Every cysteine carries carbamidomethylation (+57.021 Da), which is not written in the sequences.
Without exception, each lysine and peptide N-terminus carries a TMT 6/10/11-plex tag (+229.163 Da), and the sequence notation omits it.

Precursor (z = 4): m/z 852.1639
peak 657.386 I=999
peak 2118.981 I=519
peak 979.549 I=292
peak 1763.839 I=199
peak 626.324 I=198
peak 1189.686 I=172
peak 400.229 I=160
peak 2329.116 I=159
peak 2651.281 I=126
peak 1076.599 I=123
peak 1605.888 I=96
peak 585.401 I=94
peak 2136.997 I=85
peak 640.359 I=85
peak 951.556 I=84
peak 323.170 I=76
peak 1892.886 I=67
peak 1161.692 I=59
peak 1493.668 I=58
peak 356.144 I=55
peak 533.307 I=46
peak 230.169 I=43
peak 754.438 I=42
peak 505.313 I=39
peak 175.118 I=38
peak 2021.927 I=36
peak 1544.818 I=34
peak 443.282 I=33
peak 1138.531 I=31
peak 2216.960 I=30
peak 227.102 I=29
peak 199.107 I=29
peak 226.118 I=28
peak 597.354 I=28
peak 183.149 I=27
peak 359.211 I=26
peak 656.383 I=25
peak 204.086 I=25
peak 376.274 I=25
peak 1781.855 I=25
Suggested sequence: RVGDPPQPLPEEPMEVQGAERAS[Phospho]PEPQR, probability 90%
PTMs: phosphorylation on S23; Formula: C139[13C]4H231N41[15N]O50PS; Precursor error: -3.6 ppm; Source protein: Large proline-rich protein BAG6 (BAG6, P46379); Residues: 942-969
Ion assignments:
* 175.118 = y1
* 199.107 = PE-CO internal
* 226.118 = PQ internal
* 227.102 = PE internal
* 230.169 = intact tag
* 323.170 = PPQ internal
* 356.144 = PEE internal
* 400.229 = y3
* 533.307 = PPQPL internal
* 626.324 = y5
* 640.359 = b4-NH3
* 657.386 = b4
* 754.438 = b5
* 951.556 = a7
* 979.549 = b7
* 1076.599 = b8
* 1161.692 = a9
* 1189.686 = b9
* 1544.818 = b12
* 1763.839 = y16-H3PO4
* 1892.886 = y17-H3PO4
* 2021.927 = y18-H3PO4
* 2118.981 = y19-H3PO4
* 2216.960 = y19
* 2329.116 = y21-H3PO4
* 2651.281 = y24-H3PO4

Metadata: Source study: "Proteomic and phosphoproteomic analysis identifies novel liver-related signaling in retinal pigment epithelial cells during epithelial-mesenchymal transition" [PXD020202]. The material is from Homo sapiens. Urea lysis, reduction/alkylation, trypsin digestion, TMT 10-plex labelling, high-pH reversed-phase fractionation (24 global, 12 Fe3+-IMAC phospho fractions), nano C18 LC on Q Exactive, data-dependent HCD top 12. Experimental condition: strain: hiPSC-derived retinal pigment epithelium (from IMR-90 fibroblast iPSCs); material: cells. Proteolysis was carried out with trypsin. The instrument was Q Exactive. The peak lists were processed by MaxQuant, which moves fragments of known charge to their 1+ m/z.